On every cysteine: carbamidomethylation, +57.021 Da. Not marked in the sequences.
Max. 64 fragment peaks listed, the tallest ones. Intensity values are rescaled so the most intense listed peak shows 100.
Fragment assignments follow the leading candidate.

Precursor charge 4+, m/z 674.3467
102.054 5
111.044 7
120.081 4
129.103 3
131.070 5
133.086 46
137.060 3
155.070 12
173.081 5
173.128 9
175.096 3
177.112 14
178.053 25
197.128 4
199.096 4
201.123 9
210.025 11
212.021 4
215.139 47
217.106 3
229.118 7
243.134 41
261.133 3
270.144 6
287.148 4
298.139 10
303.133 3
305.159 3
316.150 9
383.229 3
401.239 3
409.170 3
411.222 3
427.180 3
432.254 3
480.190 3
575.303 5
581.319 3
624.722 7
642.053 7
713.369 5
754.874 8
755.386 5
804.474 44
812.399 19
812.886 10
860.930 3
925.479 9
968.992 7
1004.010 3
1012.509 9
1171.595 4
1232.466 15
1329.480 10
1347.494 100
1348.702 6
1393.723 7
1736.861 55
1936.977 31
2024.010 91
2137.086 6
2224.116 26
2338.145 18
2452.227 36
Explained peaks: 432.254 -> y4 | 804.474 -> y7 | 581.319 -> y10²⁺ | 1393.723 -> y12 | 754.874 -> y13²⁺ | 812.399 -> y14²⁺ | 1736.861 -> y15 | 925.479 -> y16²⁺ | 1936.977 -> y17 | 968.992 -> y17²⁺ | 2024.010 -> y18 | 1012.509 -> y18²⁺ | 2137.086 -> y19 | 2224.116 -> y20 | 2452.227 -> y22 | 243.134 -> b2 | 1004.010 -> y18-NH3²⁺ | 215.139 -> a2 | 173.128 -> SL-CO internal | 201.123 -> SL internal | 229.118 -> ID internal | 298.139 -> IDS-H2O internal | 316.150 -> IDS internal | 401.239 -> LSSL internal | 102.054 -> imm(E) | 120.081 -> imm(F)
Peptide matches:
1. LEIDSLSSLLDDMTKNDPFKARVS (very high)
Modifications: none
Formula: C116H192N30O41S
Explained intensity: 57%
Bonds covered: 13 of 23
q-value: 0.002
Protein match: Zyxin (ZYX, Q15942)
Protein positions: 146-169
Organism: Homo sapiens
Residues the ladder does not order: L1-E2, I3-D4, M13-T14, K15-D17, P18-K20, A21-S24

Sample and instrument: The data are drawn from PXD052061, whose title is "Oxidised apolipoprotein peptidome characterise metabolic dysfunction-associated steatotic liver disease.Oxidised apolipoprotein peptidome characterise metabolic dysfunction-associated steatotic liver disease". Sample from Homo sapiens. Serum extracted with two acetonitrile-based methods (low molecular weight proteomics with trypsin digestion; endogenous peptidomics); untargeted LC-MS/MS on Q Exactive, label free, analysed with PEAKS. Prep note: protease digestion skipped. Instrument of acquisition: Q Exactive.